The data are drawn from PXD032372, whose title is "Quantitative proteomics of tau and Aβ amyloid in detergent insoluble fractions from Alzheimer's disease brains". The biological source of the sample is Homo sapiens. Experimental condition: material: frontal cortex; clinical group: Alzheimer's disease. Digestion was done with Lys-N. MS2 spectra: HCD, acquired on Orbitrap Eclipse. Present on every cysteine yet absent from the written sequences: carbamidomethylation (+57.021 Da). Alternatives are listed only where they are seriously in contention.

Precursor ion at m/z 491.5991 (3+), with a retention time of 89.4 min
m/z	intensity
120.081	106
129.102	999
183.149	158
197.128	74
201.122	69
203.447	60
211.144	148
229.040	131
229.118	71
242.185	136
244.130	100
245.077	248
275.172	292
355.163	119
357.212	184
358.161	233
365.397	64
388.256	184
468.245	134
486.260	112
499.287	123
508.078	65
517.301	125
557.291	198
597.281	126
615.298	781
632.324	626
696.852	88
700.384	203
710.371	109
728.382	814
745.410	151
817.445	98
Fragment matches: 201.122 is internal DI-CO; 229.118 is internal DI; 242.185 is internal LK; 244.130 is b(2); 245.077 is internal DE; 275.172 is y(3); 357.212 is b(3); 358.161 is internal DIE; 388.256 is y(4); 468.245 is b(4)-H2O; 486.260 is b(4); 499.287 is y(5)-H2O; 517.301 is y(5); 597.281 is b(5)-H2O; 615.298 is b(5); 632.324 is y(6); 700.384 is a(6); 710.371 is b(6)-H2O; 728.382 is b(6); 745.410 is y(7)
Ranked matches:
1. KDIEEIIDELKAG (99%)
PTMs: none; Molecular formula: C64H109N15O24; Monoisotopic mass: 1471.7770 Da; Mass error: -1.0 ppm; Bonds covered: 9 of 12; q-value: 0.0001; Order not fixed by the main ion series: K1-D2, K11-G13